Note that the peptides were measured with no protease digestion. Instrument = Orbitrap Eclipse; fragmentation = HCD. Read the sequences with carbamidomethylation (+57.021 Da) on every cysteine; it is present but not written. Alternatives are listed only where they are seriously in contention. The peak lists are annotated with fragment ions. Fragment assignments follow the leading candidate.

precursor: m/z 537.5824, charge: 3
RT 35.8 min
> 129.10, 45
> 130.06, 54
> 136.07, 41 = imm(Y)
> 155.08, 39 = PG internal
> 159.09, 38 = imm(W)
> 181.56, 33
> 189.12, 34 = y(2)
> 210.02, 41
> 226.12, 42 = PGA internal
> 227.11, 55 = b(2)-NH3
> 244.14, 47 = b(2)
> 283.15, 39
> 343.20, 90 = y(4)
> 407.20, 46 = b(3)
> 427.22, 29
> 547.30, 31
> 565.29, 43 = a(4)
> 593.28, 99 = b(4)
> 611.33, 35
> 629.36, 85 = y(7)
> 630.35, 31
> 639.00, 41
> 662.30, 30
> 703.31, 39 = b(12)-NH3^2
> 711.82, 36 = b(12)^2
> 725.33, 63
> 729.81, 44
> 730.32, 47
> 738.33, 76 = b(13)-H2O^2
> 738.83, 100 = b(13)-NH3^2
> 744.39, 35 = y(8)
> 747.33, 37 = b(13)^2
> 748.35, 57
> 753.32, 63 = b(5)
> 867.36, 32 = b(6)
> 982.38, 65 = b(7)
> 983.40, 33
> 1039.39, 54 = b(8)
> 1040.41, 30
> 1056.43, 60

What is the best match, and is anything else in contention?
SRYWCNDGKTPGAV
Posterior probability: 99%

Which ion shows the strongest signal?
mz=738.83; ion=b(13)-NH3^2; description=the first 13 residues (SRYWCNDGKTPGA), charge 2+ after loss of ammonia

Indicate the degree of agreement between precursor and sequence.
A theoretical m/z of 537.5842 puts the error at -3.3 ppm.

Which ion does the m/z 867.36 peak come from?
The ion b(6) accounts for m/z 867.36: the first 6 residues (SRYWCN), charge 1+.

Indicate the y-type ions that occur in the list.
y2, y4, y7 and y8.